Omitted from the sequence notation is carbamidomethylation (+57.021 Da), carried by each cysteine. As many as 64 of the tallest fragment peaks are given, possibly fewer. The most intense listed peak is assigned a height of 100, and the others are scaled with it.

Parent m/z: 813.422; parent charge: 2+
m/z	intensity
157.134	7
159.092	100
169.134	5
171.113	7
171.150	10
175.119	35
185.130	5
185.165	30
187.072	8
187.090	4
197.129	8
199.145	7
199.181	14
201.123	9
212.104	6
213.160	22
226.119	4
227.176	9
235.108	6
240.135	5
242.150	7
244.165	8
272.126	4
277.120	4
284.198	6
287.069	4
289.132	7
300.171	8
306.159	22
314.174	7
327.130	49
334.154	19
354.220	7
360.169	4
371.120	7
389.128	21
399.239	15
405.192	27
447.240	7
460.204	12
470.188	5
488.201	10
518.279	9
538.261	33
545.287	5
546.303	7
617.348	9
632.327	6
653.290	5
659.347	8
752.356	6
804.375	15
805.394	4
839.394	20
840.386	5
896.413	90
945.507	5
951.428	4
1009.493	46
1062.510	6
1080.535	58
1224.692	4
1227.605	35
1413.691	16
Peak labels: 159.092 is Imm-W, 896.413 is y(8), 1080.535 is y(10), 1009.493 is y(9), 175.119 is y(1), 1227.605 is y(11), 538.261 is y(4), 185.165 is a(2), 405.192 is internal-WFA, 306.159 is internal-WF-CO, 213.160 is b(2), 839.394 is y(7), 334.154 is internal-WF, 1413.691 is y(12), 399.239 is b(3), 617.348 is b(5), 518.279 is internal-IWFA, 300.171 is internal-IW, 546.303 is b(4), 171.113 is internal-IG, 447.240 is internal-IWF, 242.150 is internal-AIG, 157.134 is internal-AI-CO, 1062.510 is y(10)-H2O, 235.108 is internal-SF, 752.356 is y(6), 653.290 is y(5), 185.130 is internal-AI, 277.120 is internal-FE
Top candidate: VIWFAIGSVDSFER, very high, 99%
PTMs: none
Calculated mass: 1624.8249 Da
Share of listed intensity explained: 69%
Cleavages seen: 10 of 13
Species: Bombyx mori
Precursor neutral mass: 1624.829 Da
Residues whose order the peaks leave open: V1-I2, S11-E13

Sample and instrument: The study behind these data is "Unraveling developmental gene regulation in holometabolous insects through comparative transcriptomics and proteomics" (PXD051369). The sample was sourced from Bombyx mori. Recorded for this sample: material: whole animal; time: egg, freshly laid (white); stage: egg. Proteins were proteolysed with trypsin. Spectra from Orbitrap Exploris 480, fragmentation method HCD.